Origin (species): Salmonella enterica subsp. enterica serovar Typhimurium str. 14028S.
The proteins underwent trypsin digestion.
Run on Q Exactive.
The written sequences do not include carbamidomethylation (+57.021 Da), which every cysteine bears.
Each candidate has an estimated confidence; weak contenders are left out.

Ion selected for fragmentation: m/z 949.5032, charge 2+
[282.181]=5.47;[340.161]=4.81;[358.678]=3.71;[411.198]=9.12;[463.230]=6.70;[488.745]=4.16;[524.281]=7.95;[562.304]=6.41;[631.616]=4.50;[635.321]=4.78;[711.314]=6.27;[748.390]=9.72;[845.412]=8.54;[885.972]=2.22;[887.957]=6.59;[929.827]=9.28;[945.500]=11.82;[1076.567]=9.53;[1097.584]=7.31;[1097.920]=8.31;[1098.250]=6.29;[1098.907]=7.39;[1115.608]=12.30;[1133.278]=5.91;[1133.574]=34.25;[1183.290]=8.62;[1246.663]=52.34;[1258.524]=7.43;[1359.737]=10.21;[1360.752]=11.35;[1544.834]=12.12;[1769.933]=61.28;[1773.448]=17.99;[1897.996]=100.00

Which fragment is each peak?
ion	m/z
internal PQN	340.161
internal APQN	411.198
y4+	463.230
internal PQNAI	524.281
y5+	562.304
b7-NH3+	635.321
y6+	748.390
y10+	1076.567
y11+	1133.574
y12+	1246.663
y13+	1359.737
y13+ isotope	1360.752
y15+	1544.834
y17+	1769.933
precursor+	1897.996

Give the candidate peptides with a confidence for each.
GAPQNAIIGGASLWVMQGK [confident, 99%]

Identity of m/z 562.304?
m/z 562.304, ion y5+, the last 5 residues (VMQGK), charge 1+.

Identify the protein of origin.
sn-glycerol-3-phosphate-binding periplasmic protein UgpB (ugpB, Q7CPK0, Salmonella typhimurium), residues 298 to 316; it is shared, with other genes numbering 6.

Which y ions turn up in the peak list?
y4, y5, y6, y10, y11, y12, y13, y15 and y17.

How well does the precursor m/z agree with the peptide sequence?
The m/z should be 949.5013 in theory, so the error is +2.0 ppm.